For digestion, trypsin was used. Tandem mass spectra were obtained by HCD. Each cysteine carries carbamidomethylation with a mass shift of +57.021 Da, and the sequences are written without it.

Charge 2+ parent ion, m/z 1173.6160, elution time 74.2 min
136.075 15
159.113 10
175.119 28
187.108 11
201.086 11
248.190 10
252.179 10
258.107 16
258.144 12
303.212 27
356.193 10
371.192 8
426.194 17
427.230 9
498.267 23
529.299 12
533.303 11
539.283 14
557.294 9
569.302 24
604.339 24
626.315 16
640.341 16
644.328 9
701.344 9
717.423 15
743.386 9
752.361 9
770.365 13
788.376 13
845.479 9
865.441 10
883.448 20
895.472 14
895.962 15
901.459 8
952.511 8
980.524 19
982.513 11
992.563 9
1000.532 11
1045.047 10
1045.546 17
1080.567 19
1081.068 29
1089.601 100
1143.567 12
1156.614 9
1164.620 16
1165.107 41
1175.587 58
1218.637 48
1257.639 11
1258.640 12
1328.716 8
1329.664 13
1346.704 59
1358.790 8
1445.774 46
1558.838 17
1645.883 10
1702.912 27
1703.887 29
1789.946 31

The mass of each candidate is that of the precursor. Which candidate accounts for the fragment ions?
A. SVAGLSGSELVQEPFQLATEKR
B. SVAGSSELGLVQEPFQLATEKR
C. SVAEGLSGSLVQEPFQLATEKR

SVAEGLSGSLVQEPFQLATEKR, choice C.

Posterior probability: 0.99
Matched peaks:
159.113: a_2
175.119: y_1
187.108: b_2
201.086: AE internal
258.107: QE internal
258.144: b_3
303.212: y_2
371.192: AEGL internal
426.194: b_5-H2O
529.299: a_6
533.303: y_4
539.283: b_6-H2O
557.294: b_6
604.339: y_5
626.315: b_7-H2O
644.328: b_7
701.344: b_8
717.423: y_6
770.365: b_9-H2O
788.376: b_9
845.479: y_7
883.448: b_10-H2O
895.472: y_16++
901.459: b_10
980.524: y_18++
982.513: b_11-H2O
1000.532: b_11
1045.047: y_19++
1045.546: y_19++ isotope
1080.567: y_20++
1081.068: y_20++ isotope
1089.601: y_9
1164.620: prec-H2O++
1165.107: prec-NH3++
1218.637: y_10
1257.639: b_13
1258.640: b_13 isotope
1329.664: y_11-NH3
1346.704: y_11
1445.774: y_12
1558.838: y_13
1645.883: y_14
1702.912: y_15
1789.946: y_16